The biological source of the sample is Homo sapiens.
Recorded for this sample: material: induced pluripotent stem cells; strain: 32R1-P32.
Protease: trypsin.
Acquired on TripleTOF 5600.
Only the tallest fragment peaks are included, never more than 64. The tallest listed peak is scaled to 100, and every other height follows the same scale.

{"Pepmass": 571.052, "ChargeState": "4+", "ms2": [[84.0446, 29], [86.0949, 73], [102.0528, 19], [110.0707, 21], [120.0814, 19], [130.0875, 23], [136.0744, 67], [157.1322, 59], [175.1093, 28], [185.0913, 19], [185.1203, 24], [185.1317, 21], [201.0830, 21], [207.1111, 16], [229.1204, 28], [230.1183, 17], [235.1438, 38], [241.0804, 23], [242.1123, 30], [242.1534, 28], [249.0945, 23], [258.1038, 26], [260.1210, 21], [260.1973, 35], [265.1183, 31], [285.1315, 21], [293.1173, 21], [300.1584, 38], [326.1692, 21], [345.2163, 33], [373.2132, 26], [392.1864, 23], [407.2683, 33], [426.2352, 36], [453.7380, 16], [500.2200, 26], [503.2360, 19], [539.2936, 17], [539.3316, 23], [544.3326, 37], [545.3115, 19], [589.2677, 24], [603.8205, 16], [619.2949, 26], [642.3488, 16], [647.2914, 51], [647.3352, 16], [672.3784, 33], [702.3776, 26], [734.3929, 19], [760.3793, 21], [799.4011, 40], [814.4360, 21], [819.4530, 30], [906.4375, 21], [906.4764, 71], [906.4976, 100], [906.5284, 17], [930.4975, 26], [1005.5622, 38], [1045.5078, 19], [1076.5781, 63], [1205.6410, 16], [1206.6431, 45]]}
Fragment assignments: 260.1973 (y2) | 407.2683 (y3) | 544.3326 (y4) | 672.3784 (y5) | 819.4530 (y6) | 906.4764 (y7) | 453.7380 (y7^2) | 1005.5622 (y8) | 1205.6410 (y10) | 734.3929 (y12^2) | 185.1317 (b2) | 814.4360 (b8) | 1076.5781 (b10) | 130.0875 (y1-NH3) | 426.2352 (b5-H2O) | 539.3316 (b6-H2O) | 157.1322 (a2) | 300.1584 (int. VEA) | 373.2132 (int. ITTG) | 392.1864 (int. EYV) | 84.0446 (immonium E-H2O) | 86.0949 (immonium L/I) | 110.0707 (immonium H) | 120.0814 (immonium F) | 136.0744 (immonium Y)
Proposed sequence: AITTGLQEYVEAVSFQHFIK (very high, 99%)
Elemental formula: C106H161N25O31
Monoisotopic mass: 2280.1790 Da
Bond coverage: 10 of 19
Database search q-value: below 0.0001
Organism: Homo sapiens
Order not shown by the fragments: A1-I2, T3-E8, Y9-V10, E11-A12, I19-K20